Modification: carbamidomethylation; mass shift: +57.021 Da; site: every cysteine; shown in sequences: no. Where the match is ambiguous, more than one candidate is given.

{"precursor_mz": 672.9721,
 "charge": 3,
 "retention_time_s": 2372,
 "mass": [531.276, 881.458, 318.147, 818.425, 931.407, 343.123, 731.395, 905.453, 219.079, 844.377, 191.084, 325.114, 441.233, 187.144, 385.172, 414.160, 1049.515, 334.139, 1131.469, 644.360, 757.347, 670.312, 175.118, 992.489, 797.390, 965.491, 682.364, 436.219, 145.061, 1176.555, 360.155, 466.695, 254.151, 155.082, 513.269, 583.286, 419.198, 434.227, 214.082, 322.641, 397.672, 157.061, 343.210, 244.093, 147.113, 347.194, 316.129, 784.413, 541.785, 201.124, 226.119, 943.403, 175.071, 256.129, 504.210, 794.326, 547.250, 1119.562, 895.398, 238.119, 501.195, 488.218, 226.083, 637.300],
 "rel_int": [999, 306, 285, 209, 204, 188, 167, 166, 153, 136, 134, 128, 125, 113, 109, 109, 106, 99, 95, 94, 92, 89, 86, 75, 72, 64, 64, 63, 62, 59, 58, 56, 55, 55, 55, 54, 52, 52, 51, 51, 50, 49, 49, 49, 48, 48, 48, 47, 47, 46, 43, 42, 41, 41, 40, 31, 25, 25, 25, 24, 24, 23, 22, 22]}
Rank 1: M(+15.99)AVTSSSGGSSGSSSSIPSAEK
Confidence in the match: 99%
Modified residues: oxidation on M1; Elemental formula: C78H133N23O37S; Calculated mass: 2015.8953 Da; Mass error: -0.4 ppm; Matched intensity: 52%; Backbone bonds with an ion: 14 of 21; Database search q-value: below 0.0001; Measured neutral mass: 2015.894 Da
Fragment matches:
| m/z | ion |
|---|---|
| 147.113 | y1 |
| 347.194 | y3 |
| 434.227 | y4 |
| 531.276 | y5 |
| 644.360 | y6 |
| 731.395 | y7 |
| 818.425 | y8 |
| 905.453 | y9 |
| 992.489 | y10 |
| 1049.515 | y11 |
| 219.079 | b2 |
| 318.147 | b3 |
| 419.198 | b4 |
| 794.326 | b9 |
| 513.269 | y5-H2O |
| 155.082 | b2-CH4SO |
| 254.151 | b3-CH4SO |
| 488.218 | b5-H2O |
| 191.084 | a2 |
| 145.061 | int SG |
| 157.061 | int SS-H2O |
| 175.071 | int SS |
| 201.124 | int VT |
| 238.119 | int PSA-H2O |
| 256.129 | int PSA |
| 385.172 | int PSAE |

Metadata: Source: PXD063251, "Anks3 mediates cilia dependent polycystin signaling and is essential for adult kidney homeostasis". Derived from Mus musculus. Sample conditions: strain: Pkd1 flox/flox; Pax8rtTA; TetOCre; material: primary kidney cell culture; extract: anti-Anks3 immunoprecipitate, 75 kDa gel band. For digestion, trypsin was used. Spectra were acquired on Q Exactive Plus.